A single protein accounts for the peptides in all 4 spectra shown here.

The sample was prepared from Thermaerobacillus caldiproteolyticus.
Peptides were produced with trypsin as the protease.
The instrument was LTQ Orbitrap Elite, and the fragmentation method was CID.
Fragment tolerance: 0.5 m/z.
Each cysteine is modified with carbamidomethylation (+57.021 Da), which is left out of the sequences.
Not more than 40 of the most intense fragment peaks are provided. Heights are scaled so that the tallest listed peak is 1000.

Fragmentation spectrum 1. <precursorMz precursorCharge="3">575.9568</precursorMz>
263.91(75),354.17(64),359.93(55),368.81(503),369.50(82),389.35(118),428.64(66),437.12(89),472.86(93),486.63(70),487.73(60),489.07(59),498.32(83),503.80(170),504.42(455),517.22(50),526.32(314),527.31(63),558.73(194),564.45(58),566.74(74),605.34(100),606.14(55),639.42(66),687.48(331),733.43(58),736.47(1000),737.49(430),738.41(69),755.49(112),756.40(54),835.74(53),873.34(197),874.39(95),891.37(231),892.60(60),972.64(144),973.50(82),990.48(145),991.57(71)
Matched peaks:
  263.91 y4++
  354.17 b3
  368.81 y6++
  389.35 y3
  437.12 b8-H2O++
  504.42 y13+++
  517.22 b4
  526.32 y4
  527.31 y4 isotope
  605.34 y11++
  639.42 y5
  733.43 b6
  736.47 y6
  737.49 y6 isotope
  755.49 y13++
  873.34 b8-H2O
  874.39 b8-H2O isotope
  891.37 b8
  990.48 b9
  991.57 b9 isotope
Candidates, best first:
#1 SEHYSEGTVPLHTLR, 0.99

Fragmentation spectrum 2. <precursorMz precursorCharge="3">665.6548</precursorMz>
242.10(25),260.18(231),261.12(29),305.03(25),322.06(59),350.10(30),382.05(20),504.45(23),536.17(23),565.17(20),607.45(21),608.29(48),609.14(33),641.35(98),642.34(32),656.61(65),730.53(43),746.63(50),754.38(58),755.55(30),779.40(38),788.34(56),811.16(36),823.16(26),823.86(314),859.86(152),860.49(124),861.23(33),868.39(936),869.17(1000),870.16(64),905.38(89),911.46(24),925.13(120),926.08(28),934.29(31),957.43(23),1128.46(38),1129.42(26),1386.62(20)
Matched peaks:
  242.10 y2-H2O
  260.18 y2
  322.06 a2
  350.10 b2
  536.17 b4
  641.35 y5
  642.34 y5 isotope
  730.53 y12++
  746.63 b12++
  754.38 y6
  755.55 y6 isotope
  788.34 y13++
  811.16 b13++
  823.86 y14++
  859.86 b14-NH3++ or b14-H2O++
  868.39 b14++
  905.38 y15++
  925.13 b15++
  1128.46 b9
  1129.42 b9 isotope
Candidates, best first:
#1 WYADKDYADLLHEDIK, 0.99

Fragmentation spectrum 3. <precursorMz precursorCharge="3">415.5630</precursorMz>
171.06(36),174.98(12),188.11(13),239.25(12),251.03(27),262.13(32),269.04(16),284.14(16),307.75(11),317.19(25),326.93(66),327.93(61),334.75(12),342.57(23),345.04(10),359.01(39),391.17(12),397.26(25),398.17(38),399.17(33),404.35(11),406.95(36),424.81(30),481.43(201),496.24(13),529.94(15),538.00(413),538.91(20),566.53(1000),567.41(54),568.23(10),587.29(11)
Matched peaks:
  171.06 b2
  262.13 y2
  397.26 b4
  424.81 y6++
  481.43 y7++
  538.00 y8++
  566.53 y9++
Candidates, best first:
#1 IGIIRDWESR, 0.99

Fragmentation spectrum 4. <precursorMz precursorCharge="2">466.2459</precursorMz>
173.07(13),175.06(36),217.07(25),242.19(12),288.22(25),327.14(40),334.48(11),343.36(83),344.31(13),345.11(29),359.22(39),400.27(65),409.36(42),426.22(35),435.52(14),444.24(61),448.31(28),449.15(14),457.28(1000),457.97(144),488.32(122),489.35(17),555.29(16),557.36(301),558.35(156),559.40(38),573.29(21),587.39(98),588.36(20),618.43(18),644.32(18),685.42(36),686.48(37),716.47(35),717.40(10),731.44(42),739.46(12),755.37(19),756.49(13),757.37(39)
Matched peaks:
  175.06 y1
  288.22 y2
  327.14 b4-H2O
  345.11 b4
  359.22 y3
  400.27 y7-H2O++
  409.36 y7++
  426.22 b5-H2O
  444.24 b5
  457.28 parent-H2O++
  457.97 parent-NH3++
  488.32 y4
  489.35 y4 isotope
  555.29 b6-H2O
  573.29 b6
  587.39 y5
  588.36 y5 isotope
  644.32 b7
  716.47 y6
  717.40 y6 isotope
  757.37 b8
Candidates, best first:
#1 GGTEVEALR, 0.99

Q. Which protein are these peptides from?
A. Small ribosomal subunit protein uS3 (rpsC, A0A7V9Z9Y4).

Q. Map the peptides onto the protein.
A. IGIIRDWESR (12-21), WYADKDYADLLHEDIK (22-37), GGTEVEALR (79-87), SEHYSEGTVPLHTLR (164-178).

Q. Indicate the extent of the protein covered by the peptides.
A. Together they cover 50 out of 218 residues (23%).